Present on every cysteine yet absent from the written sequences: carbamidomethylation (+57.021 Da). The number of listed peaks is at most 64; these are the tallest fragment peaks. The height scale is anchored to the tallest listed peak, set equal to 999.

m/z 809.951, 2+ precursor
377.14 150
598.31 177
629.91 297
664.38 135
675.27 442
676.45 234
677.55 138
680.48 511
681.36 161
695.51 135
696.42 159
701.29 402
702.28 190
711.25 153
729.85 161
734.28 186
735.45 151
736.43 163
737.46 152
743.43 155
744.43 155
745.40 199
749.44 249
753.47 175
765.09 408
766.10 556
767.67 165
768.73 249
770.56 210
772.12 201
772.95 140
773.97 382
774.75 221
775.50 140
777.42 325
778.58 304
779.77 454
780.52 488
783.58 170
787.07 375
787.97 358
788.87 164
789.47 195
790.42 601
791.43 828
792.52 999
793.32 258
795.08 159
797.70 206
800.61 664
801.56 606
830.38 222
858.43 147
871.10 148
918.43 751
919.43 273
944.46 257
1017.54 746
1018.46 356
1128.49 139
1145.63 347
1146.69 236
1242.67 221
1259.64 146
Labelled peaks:
y3: 377.14
y6: 675.27
y7: 790.42
y8: 918.43
y9: 1017.54
y10: 1145.63
y11 2+: 629.91
y12 2+: 680.48
y13 2+: 744.43
b6: 701.29
b8: 944.46
b11: 1242.67
y10-NH3: 1128.49
precursor-H2O 2+: 800.61
y6 isotope: 676.45
b6 isotope: 702.28
y8 isotope: 919.43
y9 isotope: 1018.46
y10 isotope: 1146.69
Matches: {"MKTLQVKDQAVTTR": "99%"}
Monoisotopic mass: 1617.8872 Da; Explained intensity: 37%; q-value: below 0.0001; Order taken from the database: Q9-V11, T12-R14

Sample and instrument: The sample material stems from Mus musculus. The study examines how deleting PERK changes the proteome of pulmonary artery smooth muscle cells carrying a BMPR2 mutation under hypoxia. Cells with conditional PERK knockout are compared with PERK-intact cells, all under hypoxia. Digestion enzyme: trypsin. Instrument used: Orbitrap Fusion ETD. Expect fragment mass errors of up to 0.5 m/z.